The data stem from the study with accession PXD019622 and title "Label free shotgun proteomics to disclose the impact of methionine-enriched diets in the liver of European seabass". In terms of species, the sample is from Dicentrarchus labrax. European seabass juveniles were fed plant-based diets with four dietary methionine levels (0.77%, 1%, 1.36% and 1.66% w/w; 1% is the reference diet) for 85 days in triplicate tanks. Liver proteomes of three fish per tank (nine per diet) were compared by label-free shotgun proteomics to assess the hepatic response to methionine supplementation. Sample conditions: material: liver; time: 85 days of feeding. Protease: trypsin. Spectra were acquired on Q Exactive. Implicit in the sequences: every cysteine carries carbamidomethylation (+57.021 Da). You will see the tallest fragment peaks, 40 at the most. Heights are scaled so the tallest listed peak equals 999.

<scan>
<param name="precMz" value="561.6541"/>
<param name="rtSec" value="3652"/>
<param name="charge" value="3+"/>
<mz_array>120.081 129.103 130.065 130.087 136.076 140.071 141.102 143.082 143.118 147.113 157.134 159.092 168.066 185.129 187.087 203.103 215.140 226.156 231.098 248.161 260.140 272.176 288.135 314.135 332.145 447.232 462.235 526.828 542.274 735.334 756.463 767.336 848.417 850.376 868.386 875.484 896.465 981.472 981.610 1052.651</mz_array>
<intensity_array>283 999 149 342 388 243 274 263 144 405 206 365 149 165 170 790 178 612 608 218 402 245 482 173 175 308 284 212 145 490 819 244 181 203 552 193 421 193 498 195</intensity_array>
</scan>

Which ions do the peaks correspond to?
147.113 y1 +K; 248.161 y2 +T; 756.463 y7; 981.610 y9 +PK; 1052.651 y10 +A; 526.828 y10^2+; 231.098 b2 +TE; 332.145 b3 +T; 129.103 y1-H2O; 130.087 y1-NH3; 314.135 b3-H2O; 203.103 a2; 159.092 imm W

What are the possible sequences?
TETWIAPKPQAVITK (very strong)

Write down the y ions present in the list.
y1, y2, y7, y9 and y10.

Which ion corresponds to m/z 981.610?
The identity of the m/z 981.610 peak is y9: the last 9 residues (PKPQAVITK), charge 1+.

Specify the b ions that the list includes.
b2 and b3.